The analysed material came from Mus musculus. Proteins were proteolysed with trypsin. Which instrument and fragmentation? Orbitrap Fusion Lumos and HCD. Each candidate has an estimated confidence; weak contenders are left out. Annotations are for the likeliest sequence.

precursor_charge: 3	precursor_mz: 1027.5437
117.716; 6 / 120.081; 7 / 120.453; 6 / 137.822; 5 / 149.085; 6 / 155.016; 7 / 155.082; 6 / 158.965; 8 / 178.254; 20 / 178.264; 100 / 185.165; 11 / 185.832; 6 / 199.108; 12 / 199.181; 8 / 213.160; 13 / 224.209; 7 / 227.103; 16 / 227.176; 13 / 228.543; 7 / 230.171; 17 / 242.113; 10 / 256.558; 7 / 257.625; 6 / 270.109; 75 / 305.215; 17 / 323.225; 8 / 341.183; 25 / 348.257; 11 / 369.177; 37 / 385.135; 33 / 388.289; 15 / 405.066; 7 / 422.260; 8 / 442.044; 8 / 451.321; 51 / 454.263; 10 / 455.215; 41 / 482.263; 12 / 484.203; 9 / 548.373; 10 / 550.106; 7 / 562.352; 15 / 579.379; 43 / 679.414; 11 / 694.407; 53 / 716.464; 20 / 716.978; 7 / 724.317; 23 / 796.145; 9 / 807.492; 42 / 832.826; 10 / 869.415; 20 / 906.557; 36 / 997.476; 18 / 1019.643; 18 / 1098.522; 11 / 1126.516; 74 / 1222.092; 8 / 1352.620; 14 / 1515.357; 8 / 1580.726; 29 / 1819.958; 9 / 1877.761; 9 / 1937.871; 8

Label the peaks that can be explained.
451.32 y1
579.38 y2
694.41 y3
807.49 y4
906.56 y5
1019.64 y6
227.18 b2
869.42 b8
997.48 b9
1126.52 b10
1352.62 b12
1580.73 b14
562.35 y2-NH3
199.18 a2
1098.52 a10
270.11 internal DPG
369.18 internal PGDV
385.14 internal DPGD
455.22 internal PELD
482.26 internal PGDVI
484.20 internal QEPE
120.08 imm. F
305.22 whole tag

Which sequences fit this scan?
ILFHGEGDQEPELDPGDVIIVLDQK[TMTpro] (99%)

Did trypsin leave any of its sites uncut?
No.

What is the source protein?
DnaJ homolog subfamily A member 4 (Dnaja4, Q9JMC3), residues 223 to 247.

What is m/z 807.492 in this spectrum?
m/z 807.492 is y4: the last 4 residues (LDQK), charge 1+.